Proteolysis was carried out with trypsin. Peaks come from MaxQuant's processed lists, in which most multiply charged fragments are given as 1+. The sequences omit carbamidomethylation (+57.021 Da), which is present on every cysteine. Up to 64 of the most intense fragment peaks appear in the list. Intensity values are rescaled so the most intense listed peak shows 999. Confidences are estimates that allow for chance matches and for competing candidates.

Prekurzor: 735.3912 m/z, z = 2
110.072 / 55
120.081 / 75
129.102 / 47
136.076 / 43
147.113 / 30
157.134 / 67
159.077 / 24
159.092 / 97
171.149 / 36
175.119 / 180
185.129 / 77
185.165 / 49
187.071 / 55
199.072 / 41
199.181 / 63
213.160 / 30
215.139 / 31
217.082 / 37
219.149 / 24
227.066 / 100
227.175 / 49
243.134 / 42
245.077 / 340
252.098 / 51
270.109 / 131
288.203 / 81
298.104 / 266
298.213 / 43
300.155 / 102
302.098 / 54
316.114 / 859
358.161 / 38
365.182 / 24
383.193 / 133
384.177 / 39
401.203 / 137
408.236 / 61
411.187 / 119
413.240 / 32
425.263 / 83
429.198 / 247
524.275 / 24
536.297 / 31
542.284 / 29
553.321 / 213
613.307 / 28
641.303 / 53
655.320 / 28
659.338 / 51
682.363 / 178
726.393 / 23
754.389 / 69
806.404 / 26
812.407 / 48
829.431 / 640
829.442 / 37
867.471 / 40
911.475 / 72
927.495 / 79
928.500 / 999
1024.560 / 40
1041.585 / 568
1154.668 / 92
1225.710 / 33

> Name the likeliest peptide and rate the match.
EDALIVFEQHIR
Assignment confidence: confident

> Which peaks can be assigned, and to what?
m/z 175.119: y1
m/z 288.203: y2
m/z 425.263: y3
m/z 553.321: y4
m/z 682.363: y5
m/z 829.431: y6
m/z 928.500: y7
m/z 1041.585: y8
m/z 1154.668: y9
m/z 1225.710: y10
m/z 245.077: b2
m/z 316.114: b3
m/z 429.198: b4
m/z 542.284: b5
m/z 408.236: y3-NH3
m/z 536.297: y4-NH3
m/z 812.407: y6-NH3
m/z 911.475: y7-NH3
m/z 1024.560: y8-NH3
m/z 227.066: b2-H2O
m/z 298.104: b3-H2O
m/z 411.187: b4-H2O
m/z 524.275: b5-H2O
m/z 217.082: a2
m/z 401.203: a4
m/z 726.393: prec-H2O++
m/z 157.134: int AL-CO
m/z 159.077: int DA-CO
m/z 185.129: int AL
m/z 185.165: int IV-CO
m/z 187.071: int DA
m/z 199.181: int LI-CO
m/z 213.160: int IV
m/z 227.175: int LI
m/z 298.213: int ALI
m/z 300.155: int DAL
m/z 413.240: int DALI
m/z 110.072: imm(H)
m/z 120.081: imm(F)

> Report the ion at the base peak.
m/z 928.500 is assigned as y7, that is, the last 7 residues (VFEQHIR), charge 1+.